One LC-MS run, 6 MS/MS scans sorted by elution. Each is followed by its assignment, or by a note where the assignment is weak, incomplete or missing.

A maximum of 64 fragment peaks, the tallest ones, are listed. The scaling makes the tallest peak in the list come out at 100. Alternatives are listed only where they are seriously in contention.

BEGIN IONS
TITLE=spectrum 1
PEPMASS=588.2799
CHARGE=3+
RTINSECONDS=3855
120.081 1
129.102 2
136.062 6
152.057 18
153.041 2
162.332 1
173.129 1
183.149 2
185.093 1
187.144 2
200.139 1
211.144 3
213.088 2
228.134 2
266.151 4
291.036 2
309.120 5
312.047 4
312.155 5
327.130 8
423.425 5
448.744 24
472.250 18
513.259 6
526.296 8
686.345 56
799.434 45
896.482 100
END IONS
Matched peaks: y4 at 472.25, y6 +VD at 686.35, y7 +L at 799.43, y8 +P at 896.48, y8^2 at 448.74, y1-H2O at 129.10, b2-H3PO4 at 213.09, b3-H3PO4 at 327.13, LP-CO internal at 183.15, NL-CO internal at 200.14, LP internal at 211.14, NL internal at 228.13
Peptide: ET(+79.97)NLESLPLVDTHSK [45%]; alternatively ETNLES(+79.97)LPLVDTHSK [40%]
The doubt is over which residue is modified.
Species: Mus musculus | Measured neutral mass: 1761.818 Da

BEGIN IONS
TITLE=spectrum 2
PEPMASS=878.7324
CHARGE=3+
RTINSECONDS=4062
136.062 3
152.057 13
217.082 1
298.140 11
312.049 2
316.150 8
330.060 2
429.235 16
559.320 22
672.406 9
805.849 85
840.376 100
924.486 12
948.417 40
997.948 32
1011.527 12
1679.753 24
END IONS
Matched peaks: y5 at 559.32, y6 +L at 672.41, y8 +HD at 924.49, y9 +S at 1011.53, b2 +DT at 217.08, b3 +V at 316.15, b4 +I at 429.24, y15-H3PO4 at 1679.75, y15-H3PO4^2 at 840.38, y17-H3PO4^2 at 948.42, y18-H3PO4^2 at 997.95, b3-H2O at 298.14
Peptide: DTVIIVSEPS(+79.97)EDEESHDLPSVTR [85%]; alternatively other [15%]
Cleavages seen: 7 of 22 | Species: Mus musculus | Measured neutral mass: 2633.175 Da

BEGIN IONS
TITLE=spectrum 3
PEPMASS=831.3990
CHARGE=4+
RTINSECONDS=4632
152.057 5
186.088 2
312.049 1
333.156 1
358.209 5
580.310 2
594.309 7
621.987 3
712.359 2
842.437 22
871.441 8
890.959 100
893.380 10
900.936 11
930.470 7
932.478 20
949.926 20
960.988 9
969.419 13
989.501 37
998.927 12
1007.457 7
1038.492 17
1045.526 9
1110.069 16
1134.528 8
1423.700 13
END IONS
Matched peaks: y3 +PNK at 358.21, y9 at 930.47, y16^2 at 842.44, y17^2 +P at 890.96, y17^3 at 594.31, y20^2 +GGT(+79.97) at 1038.49, b3 +FGQ at 333.16, b9 at 893.38, b12 +IGA at 1134.53, y18-H3PO4^2 at 932.48, y19-H3PO4^2 at 960.99, y20-H3PO4^2 at 989.50, y23-H3PO4^2 at 1110.07, GQ internal at 186.09
Peptide: FGQAATMEGIGAIGGT(+79.97)PPAFNRPAPGAEFAPNK [90%]
Cleavages seen: 8 of 32 | Species: Mus musculus | Measured neutral mass: 3321.567 Da

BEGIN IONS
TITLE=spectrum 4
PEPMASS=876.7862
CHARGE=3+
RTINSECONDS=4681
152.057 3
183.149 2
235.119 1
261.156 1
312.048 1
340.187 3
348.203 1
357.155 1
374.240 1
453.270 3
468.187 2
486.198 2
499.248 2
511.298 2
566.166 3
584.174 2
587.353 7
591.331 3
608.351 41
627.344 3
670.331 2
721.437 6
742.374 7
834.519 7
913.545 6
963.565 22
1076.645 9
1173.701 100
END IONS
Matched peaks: y2 +NK at 261.16, y3 +I at 374.24, y4 +H at 511.30, y5 +P at 608.35, y6 +I at 721.44, y7 +L at 834.52, y8 +E at 963.57, y9 +I at 1076.65, y10 +P at 1173.70, y10^2 at 587.35, y5-NH3 at 591.33, b5-NH3 at 584.17, PH internal at 235.12, PIE internal at 340.19, IPH internal at 348.20, IPIE internal at 453.27, PSSNI internal at 499.25
Peptide: QGS(+79.97)FTIDKPSSNIPIELIPHINK [55%]; alternatively QGSFT(+79.97)IDKPSSNIPIELIPHINK [15%]; alternatively QGSFTIDKPSS(+79.97)NIPIELIPHINK [10%]; alternatively QGSFTIDKPS(+79.97)SNIPIELIPHINK [10%]
The doubt is over which residue is modified.
Species: Mus musculus | Measured neutral mass: 2627.337 Da

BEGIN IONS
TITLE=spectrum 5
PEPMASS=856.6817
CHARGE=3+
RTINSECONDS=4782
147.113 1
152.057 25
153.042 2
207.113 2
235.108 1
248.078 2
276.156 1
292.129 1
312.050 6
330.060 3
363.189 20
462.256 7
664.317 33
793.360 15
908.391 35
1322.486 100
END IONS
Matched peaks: y1 +K at 147.11, y2 +E at 276.16, y3 +S at 363.19, y4 +V at 462.26, y6 +SD at 664.32, y7 +E at 793.36, y8 +D at 908.39, y12-H3PO4 at 1322.49, AY-CO internal at 207.11, AY internal at 235.11, GAY internal at 292.13
Peptide: ATGGLC(+57.02)LLGAYADS(+79.97)DDDESDVSEK [75%]; alternatively AT(+79.97)GGLC(+57.02)LLGAYADSDDDESDVSEK [10%]; alternatively other [15%]
The doubt is over which residue is modified.
Species: Mus musculus | Measured neutral mass: 2567.023 Da

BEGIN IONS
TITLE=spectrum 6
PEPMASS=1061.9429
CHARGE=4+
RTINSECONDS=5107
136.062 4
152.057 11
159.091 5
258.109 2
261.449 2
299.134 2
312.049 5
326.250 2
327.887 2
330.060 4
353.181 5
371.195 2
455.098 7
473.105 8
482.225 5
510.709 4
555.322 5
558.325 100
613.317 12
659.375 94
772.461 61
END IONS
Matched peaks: y5 at 558.33, y6 +T at 659.38, y7 +I at 772.46, b3 +ELQ at 371.20, b5 +EL at 613.32, b3-H2O at 353.18, b4-H2O at 482.23, QE internal at 258.11, PSN internal at 299.13, W immonium at 159.09
Peptide: ELQELLIDGREEEEEEEEC(+57.02)EDS(+79.97)DDDGGGWITPSNIK [60%]; alternatively other [40%]
Measured neutral mass: 4243.742 Da

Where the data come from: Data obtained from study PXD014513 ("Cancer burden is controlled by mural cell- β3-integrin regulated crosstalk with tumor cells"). Organism of origin: Mus musculus. The study asks how beta3-integrin on mural cells (pericytes) controls paracrine crosstalk with tumor cells. Phosphoproteomes were compared between wild-type and beta3-integrin-null pericytes, and between B16F0 melanoma cells treated for 24 hours with conditioned medium from wild-type or beta3-integrin-null pericytes. Experimental condition: extract: TiO2 phosphopeptide enrichment. Proteins were subjected to digestion with trypsin. The instrument used was Q Exactive Plus.